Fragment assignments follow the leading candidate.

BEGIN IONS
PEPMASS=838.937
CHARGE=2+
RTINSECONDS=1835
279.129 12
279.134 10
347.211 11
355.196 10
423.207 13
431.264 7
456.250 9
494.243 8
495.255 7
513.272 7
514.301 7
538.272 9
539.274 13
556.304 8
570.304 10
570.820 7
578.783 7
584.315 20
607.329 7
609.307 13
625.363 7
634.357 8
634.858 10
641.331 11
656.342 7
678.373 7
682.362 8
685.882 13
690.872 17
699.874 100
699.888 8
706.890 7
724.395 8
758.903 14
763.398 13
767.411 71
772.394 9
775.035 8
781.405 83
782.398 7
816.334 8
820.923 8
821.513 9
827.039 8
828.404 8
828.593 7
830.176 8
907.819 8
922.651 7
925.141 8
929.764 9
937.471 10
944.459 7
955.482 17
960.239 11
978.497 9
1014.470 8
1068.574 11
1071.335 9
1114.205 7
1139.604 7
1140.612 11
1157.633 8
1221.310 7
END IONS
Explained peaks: y2 at 279.134; y4 at 538.272; y5 at 609.307; b4 at 355.196; b5 at 456.250; b6 at 513.272; b7 at 584.315; b8 at 641.331; b12 at 955.482; b13 at 1068.574; b14 at 1139.604; b15++ at 634.357; b16++ at 699.874; b17++ at 781.405; b6-H2O at 495.255; b12-H2O at 937.471; b16-H2O++ at 690.872; b17-H2O++ at 772.394; int. KMY at 423.207; int. AKMY at 494.243; b15++ 13C at 634.858
Rank 1: APVSTGAGGGTVLAKMYP (confidence 95%)
PTMs: none
Formula: C74H121N19O23S
Calculated monoisotopic mass: 1675.8603 Da
Protein's organism: Mus musculus
Observed mass: 1675.859 Da

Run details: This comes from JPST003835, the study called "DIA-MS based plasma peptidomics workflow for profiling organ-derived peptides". Taxonomy: Mus musculus. The sample: material: cerebellum; extract: endogenous peptide extract. No protease step here; the peptides were measured undigested. The data come from timsTOF HT.